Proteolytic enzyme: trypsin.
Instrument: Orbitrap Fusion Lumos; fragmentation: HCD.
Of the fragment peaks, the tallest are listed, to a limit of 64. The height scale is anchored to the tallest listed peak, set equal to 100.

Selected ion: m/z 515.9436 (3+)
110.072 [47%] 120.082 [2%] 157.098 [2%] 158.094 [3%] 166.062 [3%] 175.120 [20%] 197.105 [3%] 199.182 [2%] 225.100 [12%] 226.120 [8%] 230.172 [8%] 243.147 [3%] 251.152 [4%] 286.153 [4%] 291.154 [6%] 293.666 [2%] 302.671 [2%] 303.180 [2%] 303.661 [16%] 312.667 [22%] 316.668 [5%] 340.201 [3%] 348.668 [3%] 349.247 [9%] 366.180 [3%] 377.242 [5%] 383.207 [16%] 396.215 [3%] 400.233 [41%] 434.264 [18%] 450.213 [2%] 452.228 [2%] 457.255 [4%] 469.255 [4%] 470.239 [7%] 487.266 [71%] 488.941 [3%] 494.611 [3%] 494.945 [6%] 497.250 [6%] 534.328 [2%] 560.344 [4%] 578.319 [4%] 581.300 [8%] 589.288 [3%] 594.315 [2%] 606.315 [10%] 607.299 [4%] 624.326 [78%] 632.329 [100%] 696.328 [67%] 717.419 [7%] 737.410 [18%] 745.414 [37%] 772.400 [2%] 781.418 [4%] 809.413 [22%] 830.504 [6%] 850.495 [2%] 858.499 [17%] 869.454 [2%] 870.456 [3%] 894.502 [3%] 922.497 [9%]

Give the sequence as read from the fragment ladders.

Neutral precursor mass: 1544.809 Da, from m/z 515.9436 at charge 3+.

y ions in order from the C-terminus, measured from water plus a proton (19.018):
y1 175.120: +156.102 = R
y2 303.180: +128.060 = Q
y3 400.233: +97.053 = P
y4 487.266: +87.033 = S
y5 624.326: +137.060 = H
y6 737.410: +113.084 = L/I
y7 850.495: +113.085 = L/I
Step from the final y ion to the whole peptide (MH+): 695.32 = residues not identified by this step

Stepping through the b ions from the N-terminus, beginning from a proton (1.007):
b1 377.242: +376.235 = F with the terminal +229.16
b2 434.264: +57.022 = G
b3 581.300: +147.036 = M(+15.99)
b4 696.328: +115.028 = D
b5 809.413: +113.085 = L/I
b6 922.497: +113.084 = L/I

Calculated mass 1544.797 Da; matched peptide [TMT6plex]-FGM[Oxidation]DLIHSPQR. Note that the steps do not separate L from I.

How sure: firm
Fragment annotation: 632.33 = b4-CH4SO, 624.33 = y5, 487.27 = y4, 696.33 = b4, 110.07 = imm H, 400.23 = y3, 745.41 = b5-CH4SO, 312.67 = y5++, 809.41 = b5, 175.12 = y1, 434.26 = b2, 737.41 = y6, 858.50 = b6-CH4SO, 383.21 = y3-NH3, 303.66 = y5-H2O++, 225.10 = internal-HS, 606.32 = y5-H2O, 922.50 = b6, 349.25 = a1, 581.30 = b3, 226.12 = internal-PQ, 230.17 = whole tag, 470.24 = y4-NH3, 377.24 = b1, 251.15 = internal-IH, 286.15 = y2-NH3, 781.42 = a5, 607.30 = y5-NH3, 469.26 = y4-H2O, 894.50 = a6, 197.11 = internal-HS-CO, 158.09 = y1-NH3, 494.61 = precursor-CH4SO+++, 450.21 = internal-HSPQ, 303.18 = y2, 850.50 = y7, 120.08 = imm F